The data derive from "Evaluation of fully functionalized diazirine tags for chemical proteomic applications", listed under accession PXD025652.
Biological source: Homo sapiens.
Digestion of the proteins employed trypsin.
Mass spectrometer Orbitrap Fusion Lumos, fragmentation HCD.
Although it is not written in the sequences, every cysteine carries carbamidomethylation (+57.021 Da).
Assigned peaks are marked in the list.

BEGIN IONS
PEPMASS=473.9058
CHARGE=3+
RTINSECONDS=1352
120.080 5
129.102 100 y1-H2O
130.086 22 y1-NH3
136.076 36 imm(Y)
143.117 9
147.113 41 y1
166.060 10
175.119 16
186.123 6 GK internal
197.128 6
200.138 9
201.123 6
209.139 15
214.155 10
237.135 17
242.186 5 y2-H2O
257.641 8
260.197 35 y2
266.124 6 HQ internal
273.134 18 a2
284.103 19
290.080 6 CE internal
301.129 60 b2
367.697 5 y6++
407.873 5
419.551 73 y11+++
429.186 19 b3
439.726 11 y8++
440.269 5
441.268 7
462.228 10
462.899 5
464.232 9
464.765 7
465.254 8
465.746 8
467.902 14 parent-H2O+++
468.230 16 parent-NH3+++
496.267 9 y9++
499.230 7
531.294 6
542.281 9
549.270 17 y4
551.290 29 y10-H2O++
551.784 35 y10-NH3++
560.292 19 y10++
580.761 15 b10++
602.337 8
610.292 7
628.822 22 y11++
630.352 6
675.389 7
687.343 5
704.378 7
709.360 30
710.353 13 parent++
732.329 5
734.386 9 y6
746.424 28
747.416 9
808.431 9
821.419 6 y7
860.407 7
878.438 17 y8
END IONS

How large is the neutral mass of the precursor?
M = (m/z − 1.00728) × 3 = 1418.696 Da.

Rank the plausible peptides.
YHQIGSGKCEIK 99%